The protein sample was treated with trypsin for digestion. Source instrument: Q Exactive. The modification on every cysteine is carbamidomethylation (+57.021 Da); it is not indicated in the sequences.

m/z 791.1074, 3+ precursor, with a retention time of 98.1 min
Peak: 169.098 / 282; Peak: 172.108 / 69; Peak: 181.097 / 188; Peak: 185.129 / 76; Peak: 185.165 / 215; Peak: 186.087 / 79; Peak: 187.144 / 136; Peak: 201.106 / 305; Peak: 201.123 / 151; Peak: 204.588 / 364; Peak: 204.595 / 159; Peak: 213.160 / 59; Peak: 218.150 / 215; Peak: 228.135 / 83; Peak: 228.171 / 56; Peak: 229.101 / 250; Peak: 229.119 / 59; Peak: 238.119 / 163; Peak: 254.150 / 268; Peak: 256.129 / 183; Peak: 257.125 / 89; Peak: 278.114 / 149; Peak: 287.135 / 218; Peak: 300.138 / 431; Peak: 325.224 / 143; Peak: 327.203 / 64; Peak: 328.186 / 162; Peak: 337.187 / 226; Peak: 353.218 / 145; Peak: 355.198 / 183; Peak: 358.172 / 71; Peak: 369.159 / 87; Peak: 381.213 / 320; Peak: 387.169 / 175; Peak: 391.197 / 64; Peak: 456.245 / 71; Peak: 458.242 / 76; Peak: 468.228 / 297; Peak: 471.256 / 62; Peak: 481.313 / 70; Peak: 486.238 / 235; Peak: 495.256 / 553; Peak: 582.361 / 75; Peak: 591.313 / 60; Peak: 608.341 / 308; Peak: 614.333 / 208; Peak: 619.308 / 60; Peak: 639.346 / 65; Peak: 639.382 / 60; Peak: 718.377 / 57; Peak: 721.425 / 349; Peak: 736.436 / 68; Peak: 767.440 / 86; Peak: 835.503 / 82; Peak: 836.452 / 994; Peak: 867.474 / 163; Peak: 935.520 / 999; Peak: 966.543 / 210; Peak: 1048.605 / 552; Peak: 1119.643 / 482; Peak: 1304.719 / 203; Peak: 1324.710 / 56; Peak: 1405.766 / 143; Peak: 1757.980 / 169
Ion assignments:
y2: 218.150
y3: 381.213
y4: 495.256
y5: 608.341
y6: 721.425
y7: 836.452
y8: 935.520
y9: 1048.605
y10: 1119.643
y12: 1304.719
y13: 1405.766
y17: 1757.980
b2: 229.101
b3: 300.138
b4: 387.169
b5: 486.238
b6: 614.333
b9: 867.474
b10: 966.543
y2-NH3: 201.123
y5-NH3: 591.313
b4-H2O: 369.159
b5-H2O: 468.228
a2: 201.106
a5: 458.242
internal-PA: 169.098
internal-AL: 185.129
internal-LV-CO: 185.165
internal-GQ: 186.087
internal-LV: 213.160
internal-LN: 228.135
internal-VK: 228.171
internal-DL: 229.119
internal-PAS-H2O: 238.119
internal-PGV: 254.150
internal-PAS: 256.129
internal-GQA: 257.125
internal-NY: 278.114
internal-TGQ: 287.135
internal-VKP: 325.224
internal-LVD: 328.186
internal-PGVV: 353.218
internal-PASV: 355.198
internal-TGQA: 358.172
internal-LNY: 391.197
internal-DLLN: 456.245
Putative peptide: MPASVKPGVVTGQALVDLLNYAK
Confidence in the match: firm
Molecular formula: C107H179N27O31S
Calculated monoisotopic mass: 2370.2981 Da
Precursor error: +1.0 ppm
Intensity explained: 85%
Bond coverage: 17 of 22
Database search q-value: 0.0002
Order taken from the database: M1-P2, P7-V9, G12-Q13, A22-K23